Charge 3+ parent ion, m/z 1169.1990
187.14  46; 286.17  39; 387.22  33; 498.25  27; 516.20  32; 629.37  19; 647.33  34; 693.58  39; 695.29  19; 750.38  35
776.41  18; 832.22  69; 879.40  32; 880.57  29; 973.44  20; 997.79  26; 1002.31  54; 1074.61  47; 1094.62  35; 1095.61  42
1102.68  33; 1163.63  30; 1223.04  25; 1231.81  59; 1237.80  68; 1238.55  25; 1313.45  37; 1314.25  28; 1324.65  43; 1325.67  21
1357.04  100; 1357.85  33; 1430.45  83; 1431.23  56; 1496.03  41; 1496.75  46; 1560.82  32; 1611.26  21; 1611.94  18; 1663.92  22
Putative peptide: GEVTEMFSYEESNPKDPAAVTESKEGTEASASK, 0.99
Modifications: none | Calculated mass: 3504.5726 Da | Share of listed intensity explained: 66% | Bonds covered: 16 of 32 | Source protein: Signal peptide peptidase (HM13, Q8TCT9) | Position in protein: 338-370 | Order taken from the database: G1-E2, P14-D16, P17-V20, T21-E22, S23-K24, G26-K33
Fragment ions: [(187.14, "b2+"), (286.17, "b3+"), (387.22, "b4+"), (498.25, "b5-H2O+"), (516.20, "b5+"), (629.37, "b6-H2O+"), (647.33, "b6+"), (695.29, "b12++"), (750.38, "y8+"), (776.41, "b7-H2O+"), (832.22, "y17++"), (879.40, "y9+"), (997.79, "y28+++ or b18-H2O++"), (1002.31, "y20++"), (1074.61, "y30+++"), (1094.62, "y11+"), (1102.68, "y22++"), (1223.04, "y24-NH3++ or y24-H2O++"), (1231.81, "y24++"), (1313.45, "y25++"), (1324.65, "y13+"), (1325.67, "y13+ M+1"), (1357.04, "y26++"), (1430.45, "y27++"), (1496.03, "y28++")]

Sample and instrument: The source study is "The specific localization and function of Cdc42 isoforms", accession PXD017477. Source species: Homo sapiens. Recorded for this sample: strain: HEK; material: cell lysate; extract: GFP-Trap immunoprecipitation, on-bead trypsin/LysC digest; time: 2 days after transfection. Protein cleavage by trypsin. Tandem mass spectra were obtained on Orbitrap Fusion by means of HCD fragmentation. Expect fragment mass errors of up to 0.5 m/z.